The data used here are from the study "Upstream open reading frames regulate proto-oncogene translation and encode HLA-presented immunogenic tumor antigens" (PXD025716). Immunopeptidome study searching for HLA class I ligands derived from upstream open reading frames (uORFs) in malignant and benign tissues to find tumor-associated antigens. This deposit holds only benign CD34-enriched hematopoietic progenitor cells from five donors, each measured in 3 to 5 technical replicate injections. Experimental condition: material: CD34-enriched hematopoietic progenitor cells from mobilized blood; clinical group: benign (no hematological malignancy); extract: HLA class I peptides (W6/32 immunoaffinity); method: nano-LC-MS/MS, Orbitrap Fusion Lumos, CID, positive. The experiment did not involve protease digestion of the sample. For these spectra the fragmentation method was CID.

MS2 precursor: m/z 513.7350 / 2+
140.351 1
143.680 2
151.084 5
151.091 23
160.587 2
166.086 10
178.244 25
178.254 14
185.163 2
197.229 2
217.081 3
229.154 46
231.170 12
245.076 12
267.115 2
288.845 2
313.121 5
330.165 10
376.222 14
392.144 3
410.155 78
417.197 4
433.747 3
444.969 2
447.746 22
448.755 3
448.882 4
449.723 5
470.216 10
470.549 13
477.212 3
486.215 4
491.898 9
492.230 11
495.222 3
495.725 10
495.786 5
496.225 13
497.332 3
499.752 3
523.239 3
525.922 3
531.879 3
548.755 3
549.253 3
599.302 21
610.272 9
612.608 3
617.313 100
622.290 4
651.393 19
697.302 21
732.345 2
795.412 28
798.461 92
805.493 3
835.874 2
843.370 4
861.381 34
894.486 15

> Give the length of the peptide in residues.
A total of 9 residues.

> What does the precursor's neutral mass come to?
Take the m/z, subtract 1.00728, multiply what remains by 2, and you get 1025.455 Da.

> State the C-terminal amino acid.
Phenylalanine, symbol F.

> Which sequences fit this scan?
SEISSIDEF
Reliability: 0.99

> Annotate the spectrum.
b6	617.313
y3	410.155
b8	861.381
b6-H2O	599.302
y6	697.302
b3	330.165
y1	166.086
y5	610.272
b5-H2O	486.215
b4	417.197
b8-H2O	843.370
y4	523.239
y3-H2O	392.144
b2	217.081
b7	732.345